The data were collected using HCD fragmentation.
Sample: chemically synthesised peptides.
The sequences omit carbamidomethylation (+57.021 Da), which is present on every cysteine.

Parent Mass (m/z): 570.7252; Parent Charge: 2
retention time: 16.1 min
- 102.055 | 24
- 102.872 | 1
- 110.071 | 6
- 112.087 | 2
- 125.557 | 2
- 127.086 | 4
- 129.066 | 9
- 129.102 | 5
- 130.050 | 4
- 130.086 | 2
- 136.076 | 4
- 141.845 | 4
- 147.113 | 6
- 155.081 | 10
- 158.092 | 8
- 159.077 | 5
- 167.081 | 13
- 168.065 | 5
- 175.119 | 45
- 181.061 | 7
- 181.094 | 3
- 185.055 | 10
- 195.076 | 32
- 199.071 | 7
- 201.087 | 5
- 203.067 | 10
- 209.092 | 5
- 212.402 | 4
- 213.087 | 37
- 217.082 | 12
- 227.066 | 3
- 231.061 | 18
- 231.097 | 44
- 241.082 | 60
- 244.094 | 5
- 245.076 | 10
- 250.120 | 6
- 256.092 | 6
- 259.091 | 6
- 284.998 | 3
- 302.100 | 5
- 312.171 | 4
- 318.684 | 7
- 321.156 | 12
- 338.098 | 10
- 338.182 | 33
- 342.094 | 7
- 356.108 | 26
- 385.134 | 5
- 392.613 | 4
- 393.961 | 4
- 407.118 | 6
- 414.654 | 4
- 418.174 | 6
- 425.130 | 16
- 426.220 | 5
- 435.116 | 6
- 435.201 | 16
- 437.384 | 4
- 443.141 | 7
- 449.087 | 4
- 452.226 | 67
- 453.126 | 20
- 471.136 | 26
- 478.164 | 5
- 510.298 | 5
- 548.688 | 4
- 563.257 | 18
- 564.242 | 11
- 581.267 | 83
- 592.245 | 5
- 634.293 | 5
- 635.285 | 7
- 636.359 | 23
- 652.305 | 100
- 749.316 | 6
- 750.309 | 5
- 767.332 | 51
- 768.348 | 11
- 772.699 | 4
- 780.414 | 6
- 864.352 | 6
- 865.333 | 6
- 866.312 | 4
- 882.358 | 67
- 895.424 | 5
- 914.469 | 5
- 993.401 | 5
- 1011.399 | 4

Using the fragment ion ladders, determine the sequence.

For the precursor at m/z 570.7252 in charge state 2+, the neutral mass is 1139.436 Da.

Reading the y ions from the C-terminus, with water plus a proton (19.018) as the start:
y1 175.119: +156.101 = R
y2 338.182: +163.063 = Y
y3 452.226: +114.044 = N
y4 581.267: +129.041 = E
y5 652.305: +71.038 = A
y6 767.332: +115.027 = D
y7 882.358: +115.026 = D
y8 1011.399: +129.041 = E
Interval from the last y ion to the full peptide (MH+): 129.04 = E

Record: peptide EEDDAENYR, matched; mass 1139.437 Da, calculated.

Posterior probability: 99%
Assignments: 102.055 [a1]; 112.087 [Imm-R-NH3]; 136.076 [Imm-Y]; 158.092 [y1-NH3]; 175.119 [y1]; 201.087 [internal-AE]; 203.067 [internal-DD-CO]; 217.082 [internal-ED-CO]; 227.066 [internal-ED-H2O]; 231.061 [internal-DD]; 231.097 [a2]; 241.082 [b2-H2O]; 244.094 [internal-EN]; 245.076 [internal-ED]; 259.091 [b2]; 302.100 [internal-DDA]; 321.156 [y2-NH3]; 338.182 [y2]; 356.108 [b3-H2O]; 435.201 [y3-NH3]; 452.226 [y3]; 471.136 [b4-H2O]; 563.257 [y4-H2O]; 564.242 [y4-NH3]; 581.267 [y4]; 634.293 [y5-H2O]; 652.305 [y5]; 749.316 [y6-H2O]; 750.309 [y6-NH3]; 767.332 [y6]; 864.352 [y7-H2O]; 865.333 [y7-NH3]; 882.358 [y7]; 1011.399 [y8]